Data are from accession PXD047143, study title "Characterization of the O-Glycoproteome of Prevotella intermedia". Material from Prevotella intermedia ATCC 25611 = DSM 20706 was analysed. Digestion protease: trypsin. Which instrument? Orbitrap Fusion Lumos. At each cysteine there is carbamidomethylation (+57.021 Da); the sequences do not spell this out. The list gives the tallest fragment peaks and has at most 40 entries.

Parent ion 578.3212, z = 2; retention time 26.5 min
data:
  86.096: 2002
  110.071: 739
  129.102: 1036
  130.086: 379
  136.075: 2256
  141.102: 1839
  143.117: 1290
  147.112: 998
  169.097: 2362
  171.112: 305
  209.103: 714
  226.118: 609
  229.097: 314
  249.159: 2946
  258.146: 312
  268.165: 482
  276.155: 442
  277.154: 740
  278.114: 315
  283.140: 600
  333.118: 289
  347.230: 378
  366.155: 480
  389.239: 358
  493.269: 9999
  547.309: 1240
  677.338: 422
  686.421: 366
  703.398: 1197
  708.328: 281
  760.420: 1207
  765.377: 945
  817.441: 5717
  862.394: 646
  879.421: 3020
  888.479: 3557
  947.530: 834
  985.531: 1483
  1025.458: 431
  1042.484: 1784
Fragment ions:
| m/z | ion |
|---|---|
| 147.11 | y1+ +K |
| 347.23 | y3+ +SI |
| 703.40 | y7+ |
| 760.42 | y8+ +G |
| 817.44 | y9+ +G |
| 888.48 | y10+ +A |
| 985.53 | y11+ +P |
| 493.27 | y11++ |
| 171.11 | b2+ +GL |
| 268.17 | b3+ +P |
| 129.10 | y1-H2O+ |
| 130.09 | y1-NH3+ |
| 143.12 | a2+ |
| 141.10 | PA-CO internal |
| 169.10 | PA internal |
| 226.12 | PAG internal |
| 283.14 | PAGG internal |
| 86.10 | L/I immonium |
Leading candidate: GLPAGGPTSASIK
Estimated probability: 0.99
Modified residues: none
Formula: C50H86N14O17
Monoisotopic mass: 1154.6295 Da
Intensity explained: 64%
Backbone bonds with an ion: 7 of 12
Specificity: one end was not made by the enzyme
Residues the ladder does not order: G1-L2, P7-A10, S11-I12